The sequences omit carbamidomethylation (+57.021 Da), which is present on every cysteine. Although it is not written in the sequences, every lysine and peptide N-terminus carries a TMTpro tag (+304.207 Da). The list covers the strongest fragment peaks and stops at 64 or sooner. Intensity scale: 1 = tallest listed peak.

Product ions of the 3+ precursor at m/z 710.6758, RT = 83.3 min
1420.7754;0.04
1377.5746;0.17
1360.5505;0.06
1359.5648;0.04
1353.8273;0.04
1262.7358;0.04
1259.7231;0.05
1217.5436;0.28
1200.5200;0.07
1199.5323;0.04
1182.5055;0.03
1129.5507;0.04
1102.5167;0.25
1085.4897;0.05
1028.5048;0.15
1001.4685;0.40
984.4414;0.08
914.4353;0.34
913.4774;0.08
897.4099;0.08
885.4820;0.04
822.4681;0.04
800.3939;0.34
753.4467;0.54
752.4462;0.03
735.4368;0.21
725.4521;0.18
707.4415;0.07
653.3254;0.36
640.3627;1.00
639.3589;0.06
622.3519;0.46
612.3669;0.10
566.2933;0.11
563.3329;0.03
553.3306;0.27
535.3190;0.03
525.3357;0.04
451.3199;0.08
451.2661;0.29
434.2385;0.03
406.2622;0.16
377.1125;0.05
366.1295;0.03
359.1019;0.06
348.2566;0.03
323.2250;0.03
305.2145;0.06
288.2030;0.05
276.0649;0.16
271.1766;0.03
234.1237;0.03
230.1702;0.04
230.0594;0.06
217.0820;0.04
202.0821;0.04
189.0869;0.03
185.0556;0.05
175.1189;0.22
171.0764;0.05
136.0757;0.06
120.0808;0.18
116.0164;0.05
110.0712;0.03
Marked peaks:
ion	m/z
y1 +R	175.1189
y2 +I	288.2030
y3 +Y	451.2661
y4 +D	566.2933
y5 +S	653.3254
y6 +F	800.3939
y7 +N	914.4353
y8 +S	1001.4685
y9 +T	1102.5167
y10 +D	1217.5436
y11 +C	1377.5746
b1 +T	406.2622
b2 +F	553.3306
b3 +S	640.3627
b4 +I	753.4467
b5 +C	913.4774
b6 +D	1028.5048
b7 +T	1129.5507
y2-NH3	271.1766
y3-NH3	434.2385
y7-NH3	897.4099
y8-NH3	984.4414
y9-NH3	1085.4897
y10-H2O	1199.5323
y10-NH3	1200.5200
y11-H2O	1359.5648
y11-NH3	1360.5505
b2-H2O	535.3190
b3-H2O	622.3519
b4-H2O	735.4368
a2	525.3357
a3	612.3669
a4	725.4521
a5	885.4820
TS-H2O internal	171.0764
TS internal	189.0869
SN internal	202.0821
DT internal	217.0820
CD internal	276.0649
CDT-H2O internal	359.1019
SDY internal	366.1295
CDT internal	377.1125
Imm-F	120.0808
Imm-Y	136.0757
tag ion	305.2145
Peptide matches:
- TFSICDTSNFSDYIR (confidence 99%)
Molecular formula: C87[13C]7H141N21[15N]2O31S | Intensity explained: 90% | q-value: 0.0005 | Protein: Ubiquitin-like modifier-activating enzyme 1 (Uba1, Q5U300) | Location: 274-288 | Measured neutral mass: 2129.006 Da | Peptide ends: one end was not made by the enzyme | Order not shown by the fragments: none

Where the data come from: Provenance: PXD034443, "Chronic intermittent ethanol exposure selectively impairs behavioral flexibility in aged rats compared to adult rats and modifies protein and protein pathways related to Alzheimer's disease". Organism(s): Rattus norvegicus. Enzymatic digestion was performed using trypsin. Run on Q Exactive HF.